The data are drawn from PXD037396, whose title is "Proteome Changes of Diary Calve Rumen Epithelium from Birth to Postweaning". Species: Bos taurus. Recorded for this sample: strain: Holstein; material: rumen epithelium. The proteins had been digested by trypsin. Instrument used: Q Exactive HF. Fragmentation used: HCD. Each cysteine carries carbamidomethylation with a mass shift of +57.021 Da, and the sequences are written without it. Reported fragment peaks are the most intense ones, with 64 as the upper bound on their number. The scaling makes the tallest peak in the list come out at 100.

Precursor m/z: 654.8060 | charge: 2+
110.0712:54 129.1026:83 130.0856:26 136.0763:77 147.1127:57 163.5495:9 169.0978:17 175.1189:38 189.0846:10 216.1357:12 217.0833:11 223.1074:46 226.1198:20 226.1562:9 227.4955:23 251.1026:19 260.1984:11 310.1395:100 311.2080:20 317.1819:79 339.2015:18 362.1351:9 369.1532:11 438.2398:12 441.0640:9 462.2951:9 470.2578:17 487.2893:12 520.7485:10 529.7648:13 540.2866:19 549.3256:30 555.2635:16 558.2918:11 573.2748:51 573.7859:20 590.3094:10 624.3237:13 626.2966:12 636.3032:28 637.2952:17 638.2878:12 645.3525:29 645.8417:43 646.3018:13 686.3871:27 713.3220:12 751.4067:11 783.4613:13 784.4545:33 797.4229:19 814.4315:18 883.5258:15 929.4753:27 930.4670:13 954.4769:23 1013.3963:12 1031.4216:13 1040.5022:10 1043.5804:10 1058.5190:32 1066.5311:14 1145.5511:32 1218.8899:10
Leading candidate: YSEDQHSTTLK
Match confidence: 99%
PTMs: none
Elemental formula: C55H85N15O22
Calculated mass: 1307.5994 Da
Error: -1.5 ppm
Bond coverage: 8 of 10
Source protein: Nesprin-2 (SYNE2, F1MF78)
Residues: 4344-4354
Peak assignments: 110.0712 imm(H) | 129.1026 y1-H2O+ | 130.0856 y1-NH3+ | 136.0763 imm(Y) | 147.1127 y1+ | 217.0833 SE internal | 223.1074 a2+ | 251.1026 b2+ | 260.1984 y2+ | 362.1351 b3-H2O+ | 462.2951 y4+ | 520.7485 y9-H2O++ | 529.7648 y9++ | 549.3256 y5+ | 573.2748 y10++ | 646.3018 precursor-NH3++ | 686.3871 y6+ | 797.4229 y7-NH3+ | 929.4753 y8+ | 1031.4216 b9-H2O+ | 1040.5022 y9-H2O+ | 1058.5190 y9+ | 1145.5511 y10+